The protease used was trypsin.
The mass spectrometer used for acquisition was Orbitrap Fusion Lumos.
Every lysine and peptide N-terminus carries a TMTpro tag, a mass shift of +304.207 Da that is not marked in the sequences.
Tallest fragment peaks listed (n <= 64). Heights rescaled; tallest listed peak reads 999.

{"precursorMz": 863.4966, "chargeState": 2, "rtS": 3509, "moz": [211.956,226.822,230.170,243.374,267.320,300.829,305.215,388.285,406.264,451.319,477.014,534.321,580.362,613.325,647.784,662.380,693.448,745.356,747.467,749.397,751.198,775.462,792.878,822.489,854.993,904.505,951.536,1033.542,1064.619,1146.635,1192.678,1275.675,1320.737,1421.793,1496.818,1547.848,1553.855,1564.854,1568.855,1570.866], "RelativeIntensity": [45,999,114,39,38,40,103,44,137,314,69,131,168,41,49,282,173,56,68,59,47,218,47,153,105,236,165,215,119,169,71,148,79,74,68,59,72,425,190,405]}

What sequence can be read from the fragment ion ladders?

The neutral mass is 1724.979 Da for the 2+ precursor at m/z 863.4966.

y ions, from the C-terminus, starting at water plus a proton (19.018):
y1 451.319: +432.301 = K(+304.21)
y2 580.362: +129.043 = maybe E
y3 693.448: +113.086 = L/I
y4 822.489: +129.041 = E
y5 951.536: +129.047 = E
y6 1064.619: +113.083 = L/I
y7 1192.678: +128.059 = Q
y8 1320.737: +128.059 = Q
From the last y ion to the intact peptide (MH+): 405.25 = T with the terminal +304.21

b-ion ladder, read starting at the N-terminus, from a single proton (1.007):
b1 406.264: +405.257 = T with the terminal +304.21
b2 534.321: +128.057 = Q
b3 662.380: +128.059 = Q
b4 775.462: +113.082 = L/I
b5 904.505: +129.043 = E
b6 1033.542: +129.037 = E
b7 1146.635: +113.093 = L/I
b8 1275.675: +129.040 = maybe E
From: last b ion; to: whole peptide (MH+ - H2O); difference: 432.30 = K(+304.21)

These singly charged ions give only part of the sequence: TQQLEEL{129.040}K. Leu and Ile weigh the same, so both are written L.

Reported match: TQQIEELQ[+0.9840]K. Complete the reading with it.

- Q[+0.9840]: calculated 129.043, observed 129.040
Whole peptide: calculated 1724.981 Da, measured 1724.979.

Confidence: 99%
What each peak is: 305.215 = cleaved tag, 406.264 = b1, 451.319 = y1, 534.321 = b2, 580.362 = y2, 662.380 = b3, 693.448 = y3, 747.467 = a4, 775.462 = b4, 822.489 = y4, 854.993 = prec-NH3(2+), 904.505 = b5, 951.536 = y5, 1033.542 = b6, 1064.619 = y6, 1146.635 = b7, 1192.678 = y7, 1275.675 = b8, 1320.737 = y8